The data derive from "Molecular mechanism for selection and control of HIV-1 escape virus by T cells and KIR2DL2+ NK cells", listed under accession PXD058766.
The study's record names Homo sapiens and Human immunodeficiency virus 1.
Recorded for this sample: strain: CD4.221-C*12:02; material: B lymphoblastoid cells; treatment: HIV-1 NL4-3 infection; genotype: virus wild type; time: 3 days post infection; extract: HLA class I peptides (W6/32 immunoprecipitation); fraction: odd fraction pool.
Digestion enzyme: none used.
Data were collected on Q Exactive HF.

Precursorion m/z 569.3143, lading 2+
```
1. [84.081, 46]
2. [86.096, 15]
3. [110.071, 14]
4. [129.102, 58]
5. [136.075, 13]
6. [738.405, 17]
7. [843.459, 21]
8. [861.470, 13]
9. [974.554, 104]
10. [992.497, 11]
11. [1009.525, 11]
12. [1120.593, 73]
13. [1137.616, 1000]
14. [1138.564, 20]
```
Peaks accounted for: 1137.62 (prec), 84.08 (immonium K-NH3), 843.46 (b7), 738.41 (y5), 86.10 (immonium L/I), 136.08 (immonium Y), 1009.53 (y8), 992.50 (y8-NH3)
Assignment: KAAEMRRIY, probable
Modifications: none | Elemental formula: C49H84N16O13S | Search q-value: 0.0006 | Residues the ladder does not order: A2-E4, M5-R7, I8-Y9